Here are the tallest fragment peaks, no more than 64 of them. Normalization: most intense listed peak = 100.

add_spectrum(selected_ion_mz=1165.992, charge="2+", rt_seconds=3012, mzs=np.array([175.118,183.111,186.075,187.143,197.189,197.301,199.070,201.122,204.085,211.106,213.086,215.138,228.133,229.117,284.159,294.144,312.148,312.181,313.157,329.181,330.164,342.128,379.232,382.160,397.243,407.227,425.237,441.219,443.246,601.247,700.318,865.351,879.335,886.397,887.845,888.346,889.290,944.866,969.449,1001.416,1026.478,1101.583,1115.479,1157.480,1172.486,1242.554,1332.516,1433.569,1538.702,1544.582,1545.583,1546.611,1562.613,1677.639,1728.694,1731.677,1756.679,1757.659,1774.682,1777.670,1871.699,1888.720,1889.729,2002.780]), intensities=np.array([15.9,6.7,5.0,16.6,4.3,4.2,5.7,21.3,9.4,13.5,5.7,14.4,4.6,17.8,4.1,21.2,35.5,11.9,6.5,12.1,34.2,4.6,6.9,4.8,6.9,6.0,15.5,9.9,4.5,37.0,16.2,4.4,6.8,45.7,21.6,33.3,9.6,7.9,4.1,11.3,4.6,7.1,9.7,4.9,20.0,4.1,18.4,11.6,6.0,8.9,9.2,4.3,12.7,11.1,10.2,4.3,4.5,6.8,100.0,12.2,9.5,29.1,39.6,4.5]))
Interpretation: EVTINPDT(+27.99)TC(+57.02)GNDWVC(+57.02)EHR (confidence 0.85) / EVTINPDTT(+27.99)C(+57.02)GNDWVC(+57.02)EHR (confidence 0.05)
Same sequence; the site is what is uncertain.
Bond coverage: 16 of 18 | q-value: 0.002 | Order not shown by the fragments: E1-V2, G11-N12
Peak annotations for the leading candidate: 175.12 (y1) | 187.14 (int. TI-CO) | 201.12 (a2) | 211.11 (b2-H2O) | 213.09 (int. PD) | 215.14 (int. TI) | 228.13 (int. IN) | 229.12 (b2) | 312.18 (y2) | 329.18 (int. TIN) | 330.16 (b3) | 342.13 (int. PDT(+27.99)) | 425.24 (b4-H2O) | 441.22 (y3) | 443.25 (b4) | 601.25 (y4) | 700.32 (y5) | 879.34 (y14-NH3^2) | 886.40 (y6) | 887.85 (y14^2) | 888.35 (y14^2+i) | 944.87 (y15^2) | 1001.42 (y7) | 1157.48 (p-NH3^2) | 1172.49 (y9) | 1332.52 (y10) | 1433.57 (y11) | 1544.58 (y12-H2O) | 1545.58 (y12-NH3) | 1562.61 (y12) | 1677.64 (y13) | 1756.68 (y14-H2O) | 1757.66 (y14-NH3) | 1774.68 (y14) | 1871.70 (y15-NH3) | 1888.72 (y15) | 1889.73 (y15+i) | 2002.78 (b17-NH3)

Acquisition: Sample species: Homo sapiens. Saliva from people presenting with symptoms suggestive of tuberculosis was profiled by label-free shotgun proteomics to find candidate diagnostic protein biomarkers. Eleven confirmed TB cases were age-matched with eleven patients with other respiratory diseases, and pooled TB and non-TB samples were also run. Proteolysis: trypsin. These are HCD spectra acquired on Q Exactive.